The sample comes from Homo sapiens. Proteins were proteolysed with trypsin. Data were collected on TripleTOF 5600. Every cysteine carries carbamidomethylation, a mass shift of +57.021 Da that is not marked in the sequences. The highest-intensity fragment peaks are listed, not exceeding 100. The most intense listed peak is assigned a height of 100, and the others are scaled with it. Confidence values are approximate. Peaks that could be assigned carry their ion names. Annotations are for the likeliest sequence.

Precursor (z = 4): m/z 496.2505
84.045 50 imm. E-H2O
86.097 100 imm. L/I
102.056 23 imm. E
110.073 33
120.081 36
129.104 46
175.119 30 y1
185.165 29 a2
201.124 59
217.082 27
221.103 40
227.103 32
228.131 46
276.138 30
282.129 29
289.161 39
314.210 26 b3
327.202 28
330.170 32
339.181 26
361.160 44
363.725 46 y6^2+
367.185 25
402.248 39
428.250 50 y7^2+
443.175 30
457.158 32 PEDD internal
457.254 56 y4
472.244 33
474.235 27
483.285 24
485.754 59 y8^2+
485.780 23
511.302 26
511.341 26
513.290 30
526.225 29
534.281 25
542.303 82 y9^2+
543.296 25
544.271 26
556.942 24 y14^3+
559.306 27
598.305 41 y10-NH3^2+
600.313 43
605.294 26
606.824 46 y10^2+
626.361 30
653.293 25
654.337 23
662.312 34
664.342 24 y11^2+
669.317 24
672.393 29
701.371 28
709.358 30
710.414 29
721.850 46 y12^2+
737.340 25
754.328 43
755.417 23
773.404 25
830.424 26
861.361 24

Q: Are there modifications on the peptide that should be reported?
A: No, none to report.

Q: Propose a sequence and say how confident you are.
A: LVTPEDDELDELRPGQR
Match probability: 99%

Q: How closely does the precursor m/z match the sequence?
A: Expected m/z 496.2511; deviation -1.2 ppm.

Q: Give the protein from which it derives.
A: Protein VAC14 homolog (VAC14, Q08AM6), residues 331 to 347.

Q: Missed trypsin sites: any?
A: No missed sites.